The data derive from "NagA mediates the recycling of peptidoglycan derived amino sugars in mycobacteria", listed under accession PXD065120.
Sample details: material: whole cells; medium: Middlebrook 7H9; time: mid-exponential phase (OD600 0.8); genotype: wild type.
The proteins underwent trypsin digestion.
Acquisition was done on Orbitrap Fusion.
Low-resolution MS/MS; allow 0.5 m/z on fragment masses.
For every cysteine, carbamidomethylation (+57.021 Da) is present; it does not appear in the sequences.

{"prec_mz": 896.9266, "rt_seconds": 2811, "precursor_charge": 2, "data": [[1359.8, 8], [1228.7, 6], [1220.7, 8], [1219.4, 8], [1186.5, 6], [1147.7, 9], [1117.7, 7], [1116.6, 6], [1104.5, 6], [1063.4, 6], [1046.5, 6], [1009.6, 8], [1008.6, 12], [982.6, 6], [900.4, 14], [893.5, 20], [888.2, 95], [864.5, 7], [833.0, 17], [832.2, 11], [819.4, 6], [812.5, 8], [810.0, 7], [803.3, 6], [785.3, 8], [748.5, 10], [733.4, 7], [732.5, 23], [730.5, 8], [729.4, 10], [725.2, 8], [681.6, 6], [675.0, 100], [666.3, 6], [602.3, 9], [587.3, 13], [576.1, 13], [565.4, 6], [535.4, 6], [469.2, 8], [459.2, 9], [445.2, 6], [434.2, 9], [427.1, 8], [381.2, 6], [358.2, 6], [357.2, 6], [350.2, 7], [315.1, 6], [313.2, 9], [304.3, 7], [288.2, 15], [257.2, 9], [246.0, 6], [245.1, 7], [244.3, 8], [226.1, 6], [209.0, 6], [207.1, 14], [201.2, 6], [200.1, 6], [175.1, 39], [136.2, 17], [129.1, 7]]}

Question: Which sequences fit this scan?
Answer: EAEDALRDYQGQLER
Posterior probability: 99%

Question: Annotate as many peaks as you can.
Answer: y1 = 175.1 | y2 = 304.3 | y5 = 602.3 | y7 = 893.5 | y8 = 1008.6 | y11 2+ = 675.0 | y12 2+ = 732.5 | b2 = 201.2 | b4 = 445.2 | b7 = 785.3 | b8 = 900.4 | b9 = 1063.4 | b4-H2O = 427.1 | b9-NH3 = 1046.5 | precursor-H2O 2+ = 888.2 | Y immonium = 136.2 | y8 isotope = 1009.6

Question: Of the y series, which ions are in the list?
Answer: y1, y2, y5, y7, y8, y11 and y12.